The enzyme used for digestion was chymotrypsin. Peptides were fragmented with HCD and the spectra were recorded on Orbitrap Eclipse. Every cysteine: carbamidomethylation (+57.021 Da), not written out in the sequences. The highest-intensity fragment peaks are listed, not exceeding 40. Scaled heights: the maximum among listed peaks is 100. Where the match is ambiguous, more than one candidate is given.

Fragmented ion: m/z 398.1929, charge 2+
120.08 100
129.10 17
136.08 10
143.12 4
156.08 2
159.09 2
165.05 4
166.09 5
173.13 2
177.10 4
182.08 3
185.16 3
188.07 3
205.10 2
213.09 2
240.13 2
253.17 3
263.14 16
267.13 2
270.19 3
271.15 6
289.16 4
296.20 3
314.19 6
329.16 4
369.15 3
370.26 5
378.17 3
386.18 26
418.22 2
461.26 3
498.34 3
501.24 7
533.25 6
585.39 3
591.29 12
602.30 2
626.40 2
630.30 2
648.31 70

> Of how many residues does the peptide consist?
Residue count: 7.

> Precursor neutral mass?
The m/z less the proton mass (1.00728), all multiplied by 2, is 794.371 Da.

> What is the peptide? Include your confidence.
FGGRDPF (confident)

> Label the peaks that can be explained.
166.09: y1 +F, 263.14: y2 +P, 378.17: y3 +D, 591.29: y5 +GR, 648.31: y6 +G, 205.10: b2 +FG, 418.22: b4 +GR, 533.25: b5 +D, 267.13: b5^2, 630.30: b6 +P, 177.10: a2, 602.30: a6, 213.09: int. DP, 271.15: int. GGR, 329.16: int. GRD, 386.18: int. GGRD, 120.08: imm F

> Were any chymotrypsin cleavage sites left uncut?
1, located after F1.